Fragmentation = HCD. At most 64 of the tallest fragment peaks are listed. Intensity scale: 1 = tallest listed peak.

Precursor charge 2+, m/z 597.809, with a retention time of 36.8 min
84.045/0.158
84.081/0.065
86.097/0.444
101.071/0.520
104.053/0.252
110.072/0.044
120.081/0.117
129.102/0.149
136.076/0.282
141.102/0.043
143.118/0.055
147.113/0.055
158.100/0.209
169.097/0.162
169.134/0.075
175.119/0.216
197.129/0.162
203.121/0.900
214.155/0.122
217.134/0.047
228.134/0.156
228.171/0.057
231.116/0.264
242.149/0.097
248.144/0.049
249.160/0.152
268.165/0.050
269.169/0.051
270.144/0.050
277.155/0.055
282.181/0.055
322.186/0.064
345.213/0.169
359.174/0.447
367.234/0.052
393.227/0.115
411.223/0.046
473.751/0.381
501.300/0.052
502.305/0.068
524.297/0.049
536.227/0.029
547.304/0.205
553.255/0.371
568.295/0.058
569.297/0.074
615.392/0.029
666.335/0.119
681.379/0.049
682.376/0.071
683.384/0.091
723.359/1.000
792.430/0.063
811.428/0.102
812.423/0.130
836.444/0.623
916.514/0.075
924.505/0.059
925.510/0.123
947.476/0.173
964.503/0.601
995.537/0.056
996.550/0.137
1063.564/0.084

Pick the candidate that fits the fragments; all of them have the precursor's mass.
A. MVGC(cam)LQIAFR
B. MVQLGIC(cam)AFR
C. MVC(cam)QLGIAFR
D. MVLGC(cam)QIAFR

MVQLGIC(cam)AFR, option B. The number of matched b and y ions is 6 for A, 11 for B, 6 for C and 6 for D.

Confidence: almost certain, 99%
Identified fragments:
* 84.045 = imm(Q-NH3)
* 86.097 = imm(L/I)
* 101.071 = imm(Q)
* 104.053 = imm(M)
* 120.081 = imm(F)
* 175.119 = y1
* 203.121 = a2
* 214.155 = internal-QL-CO
* 228.134 = internal-VQ
* 231.116 = b2
* 242.149 = internal-QL
* 322.186 = y2
* 359.174 = b3
* 393.227 = y3
* 536.227 = y4-NH3
* 553.255 = y4
* 666.335 = y5
* 723.359 = y6
* 836.444 = y7
* 947.476 = y8-NH3
* 964.503 = y8
* 1063.564 = y9